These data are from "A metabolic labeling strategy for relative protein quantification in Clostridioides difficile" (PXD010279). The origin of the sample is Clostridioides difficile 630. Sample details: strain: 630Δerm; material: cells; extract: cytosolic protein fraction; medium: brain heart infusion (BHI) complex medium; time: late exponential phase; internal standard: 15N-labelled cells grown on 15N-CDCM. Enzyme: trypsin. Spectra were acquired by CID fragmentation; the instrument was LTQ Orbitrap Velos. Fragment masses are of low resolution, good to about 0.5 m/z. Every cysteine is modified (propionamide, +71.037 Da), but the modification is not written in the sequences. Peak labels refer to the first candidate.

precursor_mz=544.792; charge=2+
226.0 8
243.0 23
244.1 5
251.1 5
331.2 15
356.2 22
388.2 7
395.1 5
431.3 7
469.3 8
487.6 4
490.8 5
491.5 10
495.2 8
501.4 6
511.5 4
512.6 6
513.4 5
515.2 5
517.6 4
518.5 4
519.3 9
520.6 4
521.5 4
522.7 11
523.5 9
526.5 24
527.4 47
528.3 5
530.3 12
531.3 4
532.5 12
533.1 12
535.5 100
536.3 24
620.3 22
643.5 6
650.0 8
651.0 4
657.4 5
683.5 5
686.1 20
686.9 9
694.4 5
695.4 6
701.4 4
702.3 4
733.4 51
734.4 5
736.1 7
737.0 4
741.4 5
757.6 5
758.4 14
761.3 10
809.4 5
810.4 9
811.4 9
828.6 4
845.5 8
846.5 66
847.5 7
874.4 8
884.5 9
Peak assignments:
ion	m/z
b(2)-NH3	226.0
b(2)	243.0
y(2)	244.1
y(3)	331.2
b(3)	356.2
y(4)	388.2
b(4)	469.3
y(5)	519.3
precursor-H2O++	535.5
y(6)	620.3
b(6)	701.4
y(7)	733.4
y(7) 13C	734.4
b(7)-NH3	741.4
b(7)	758.4
b(8)	845.5
y(8)	846.5
y(8) 13C	847.5
Interpretation: NQILTMGSPK - 99%
Molecular formula: C46H81N13O15S; Calculated mass: 1087.5696 Da; Matched intensity: 49%; Backbone bonds with an ion: 7 of 9; Taxon: Clostridioides difficile